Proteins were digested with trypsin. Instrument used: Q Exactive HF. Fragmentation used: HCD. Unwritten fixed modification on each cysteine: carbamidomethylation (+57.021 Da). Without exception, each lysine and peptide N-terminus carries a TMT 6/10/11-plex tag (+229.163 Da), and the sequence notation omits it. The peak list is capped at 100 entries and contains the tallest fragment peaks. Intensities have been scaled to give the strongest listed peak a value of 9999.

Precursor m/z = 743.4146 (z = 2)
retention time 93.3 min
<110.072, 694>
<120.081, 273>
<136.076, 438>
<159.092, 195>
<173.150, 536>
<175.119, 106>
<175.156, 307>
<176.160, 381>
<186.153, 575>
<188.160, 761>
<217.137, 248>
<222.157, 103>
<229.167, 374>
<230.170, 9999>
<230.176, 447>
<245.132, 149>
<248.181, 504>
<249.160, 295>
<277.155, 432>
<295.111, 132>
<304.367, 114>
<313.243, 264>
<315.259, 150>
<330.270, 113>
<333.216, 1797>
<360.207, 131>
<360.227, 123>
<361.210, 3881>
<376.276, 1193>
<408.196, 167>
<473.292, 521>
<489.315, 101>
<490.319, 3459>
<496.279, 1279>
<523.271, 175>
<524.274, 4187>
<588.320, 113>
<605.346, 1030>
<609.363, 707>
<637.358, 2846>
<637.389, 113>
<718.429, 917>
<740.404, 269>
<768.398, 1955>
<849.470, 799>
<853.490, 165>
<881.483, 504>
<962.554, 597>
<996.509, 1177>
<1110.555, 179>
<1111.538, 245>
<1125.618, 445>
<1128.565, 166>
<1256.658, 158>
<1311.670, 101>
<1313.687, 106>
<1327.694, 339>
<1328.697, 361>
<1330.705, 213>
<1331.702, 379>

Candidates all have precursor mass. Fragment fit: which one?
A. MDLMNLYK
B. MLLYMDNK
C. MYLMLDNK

C

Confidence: 99%
Fragment assignments: 136.076 is imm(Y); 217.137 is internal LM-28; 230.170 is intact tag; 245.132 is internal LM; 249.160 is internal YL-28; 277.155 is internal YL; 333.216 is a1; 361.210 is b1; 376.276 is y1; 408.196 is internal YLM; 473.292 is y2-17; 490.319 is y2; 496.279 is a2; 524.274 is b2; 588.320 is y3-17; 605.346 is y3; 609.363 is a3; 637.358 is b3; 718.429 is y4; 740.404 is a4; 768.398 is b4; 849.470 is y5; 853.490 is a5; 881.483 is b5; 962.554 is y6; 996.509 is b6; 1110.555 is b7; 1125.618 is y7